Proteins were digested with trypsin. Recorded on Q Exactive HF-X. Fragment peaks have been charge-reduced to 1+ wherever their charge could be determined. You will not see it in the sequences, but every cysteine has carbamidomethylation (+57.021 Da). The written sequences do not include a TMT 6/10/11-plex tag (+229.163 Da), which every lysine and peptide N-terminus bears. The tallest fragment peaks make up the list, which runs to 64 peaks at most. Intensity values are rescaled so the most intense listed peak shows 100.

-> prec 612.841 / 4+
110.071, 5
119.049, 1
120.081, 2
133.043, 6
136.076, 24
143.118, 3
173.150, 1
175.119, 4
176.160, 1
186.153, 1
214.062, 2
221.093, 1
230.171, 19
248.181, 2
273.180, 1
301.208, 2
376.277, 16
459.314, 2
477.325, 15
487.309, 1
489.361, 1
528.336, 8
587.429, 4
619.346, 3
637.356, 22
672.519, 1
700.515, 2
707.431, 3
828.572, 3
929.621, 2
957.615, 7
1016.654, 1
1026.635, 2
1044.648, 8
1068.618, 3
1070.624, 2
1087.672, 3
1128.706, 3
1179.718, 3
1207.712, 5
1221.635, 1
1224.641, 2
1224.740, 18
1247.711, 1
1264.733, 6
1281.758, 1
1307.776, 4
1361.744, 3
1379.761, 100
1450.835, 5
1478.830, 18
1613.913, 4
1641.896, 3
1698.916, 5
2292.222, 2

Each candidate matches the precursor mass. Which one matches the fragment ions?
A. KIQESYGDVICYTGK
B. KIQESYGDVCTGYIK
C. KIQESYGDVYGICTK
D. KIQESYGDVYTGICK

C, i.e. KIQESYGDVYGICTK. Compare the matched b and y ions: 10 for A, 11 for B, 14 for C and 11 for D.

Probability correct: 99%
Fragment ions:
  1379.76 b8+
  136.08 imm Y
  637.36 y3+
  230.17 tag ion
  1478.83 b9+
  376.28 y1+
  477.33 y2+
  1044.65 b5+
  957.62 b4+
  133.04 imm C(cam)
  1264.73 b7+
  1450.84 a9+
  1207.71 b6+
  1698.92 b11+
  587.43 b1+
  1641.90 b10+
  1361.74 b8-H2O+
  828.57 b3+
  619.35 y3-H2O+
  1179.72 a6+
  700.52 b2+
  929.62 a4+
  459.31 y2-H2O+
  1026.64 b5-H2O+
  672.52 a2+
  1016.65 a5+
  1247.71 b7-NH3+
  221.09 int(YG)